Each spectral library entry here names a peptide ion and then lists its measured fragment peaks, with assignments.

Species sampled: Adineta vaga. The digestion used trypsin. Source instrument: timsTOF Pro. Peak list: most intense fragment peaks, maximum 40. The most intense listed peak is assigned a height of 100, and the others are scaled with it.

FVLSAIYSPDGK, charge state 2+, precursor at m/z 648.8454
BEGIN PEAKS
mz=204.13 | ab=6 | id=y2+
mz=219.15 | ab=27 | id=a2+
mz=247.14 | ab=25 | id=b2+
mz=254.15 | ab=7
mz=319.16 | ab=9 | id=y3+
mz=328.18 | ab=8
mz=330.18 | ab=7
mz=353.22 | ab=5
mz=360.22 | ab=5
mz=360.23 | ab=6 | id=b3+
mz=385.24 | ab=8 | id=int LSAI
mz=398.20 | ab=10 | id=y4-H2O+
mz=416.22 | ab=67 | id=y4+
mz=419.23 | ab=7
mz=429.25 | ab=8 | id=b4-H2O+
mz=447.26 | ab=6 | id=b4+
mz=473.27 | ab=6
mz=490.30 | ab=6 | id=a5+
mz=500.29 | ab=16 | id=b5-H2O+
mz=503.25 | ab=56 | id=y5+
mz=518.30 | ab=14 | id=b5+
mz=525.78 | ab=7 | id=y10++
mz=571.30 | ab=6
mz=586.36 | ab=5
mz=606.32 | ab=6
mz=607.35 | ab=6
mz=631.37 | ab=5
mz=666.31 | ab=86 | id=y6+
mz=757.43 | ab=33
mz=761.38 | ab=7 | id=y7-H2O+
mz=779.39 | ab=52 | id=y7+
mz=850.43 | ab=65 | id=y8+
mz=856.50 | ab=32
mz=920.46 | ab=8
mz=937.46 | ab=100 | id=y9+
mz=969.59 | ab=10
mz=970.58 | ab=6
mz=1032.52 | ab=5
mz=1032.55 | ab=6
mz=1050.55 | ab=82 | id=y10+
END PEAKS
Est. probability: 0.99

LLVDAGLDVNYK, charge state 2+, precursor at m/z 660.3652
BEGIN PEAKS
mz=212.10 | ab=10
mz=253.19 | ab=8
mz=325.19 | ab=11
mz=338.18 | ab=39
mz=339.18 | ab=8
mz=389.18 | ab=9
mz=407.20 | ab=11 | id=y3-NH3+
mz=423.19 | ab=12
mz=424.22 | ab=17 | id=y3+
mz=438.27 | ab=13
mz=453.21 | ab=8
mz=494.31 | ab=8
mz=523.29 | ab=23 | id=y4+
mz=539.28 | ab=12
mz=553.30 | ab=11
mz=568.23 | ab=11
mz=569.24 | ab=18
mz=572.28 | ab=9
mz=603.29 | ab=66
mz=638.32 | ab=22 | id=y5+
mz=651.83 | ab=8
mz=652.37 | ab=13
mz=667.31 | ab=28
mz=747.42 | ab=17
mz=748.41 | ab=8
mz=751.40 | ab=32 | id=y6+
mz=766.37 | ab=38
mz=808.42 | ab=70 | id=y7+
mz=879.46 | ab=26 | id=y8+
mz=881.40 | ab=31
mz=933.50 | ab=35
mz=981.49 | ab=9
mz=994.48 | ab=100 | id=y9+
mz=1046.58 | ab=12
mz=1093.55 | ab=49 | id=y10+
mz=1108.52 | ab=20
mz=1109.52 | ab=20
mz=1110.53 | ab=21
mz=1157.62 | ab=9
mz=1206.64 | ab=10 | id=y11+
END PEAKS
Est. probability: 0.99

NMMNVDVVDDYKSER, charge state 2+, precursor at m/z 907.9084
BEGIN PEAKS
mz=246.09 | ab=29 | id=b2+
mz=360.13 | ab=14
mz=377.13 | ab=35 | id=b3+
mz=391.19 | ab=10 | id=y3+
mz=460.19 | ab=14 | id=int MNVD
mz=491.17 | ab=49 | id=b4+
mz=519.29 | ab=13 | id=y4+
mz=545.23 | ab=10
mz=573.22 | ab=20 | id=b5-NH3+
mz=574.23 | ab=9
mz=590.24 | ab=65 | id=b5+
mz=591.24 | ab=24
mz=682.35 | ab=41 | id=y5+
mz=705.27 | ab=25 | id=b6+
mz=719.84 | ab=26 | id=y12++
mz=720.35 | ab=26 | id=y12++ isotope
mz=721.35 | ab=9
mz=785.36 | ab=30 | id=y13++
mz=785.86 | ab=36 | id=y13++ isotope
mz=787.31 | ab=13 | id=b7-NH3+
mz=797.38 | ab=18 | id=y6+
mz=798.37 | ab=13
mz=804.34 | ab=23 | id=b7+
mz=851.38 | ab=13
mz=856.88 | ab=11
mz=857.43 | ab=31
mz=890.88 | ab=10
mz=899.39 | ab=39 | id=parent-NH3++
mz=901.47 | ab=9
mz=903.41 | ab=11 | id=b8+
mz=909.96 | ab=32
mz=910.40 | ab=10
mz=910.47 | ab=100
mz=912.41 | ab=46 | id=y7+
mz=1005.51 | ab=10
mz=1011.48 | ab=69 | id=y8+
mz=1110.54 | ab=18 | id=y9+
mz=1225.57 | ab=61 | id=y10+
mz=1324.64 | ab=21 | id=y11+
mz=1438.68 | ab=19 | id=y12+
END PEAKS
Est. probability: 0.99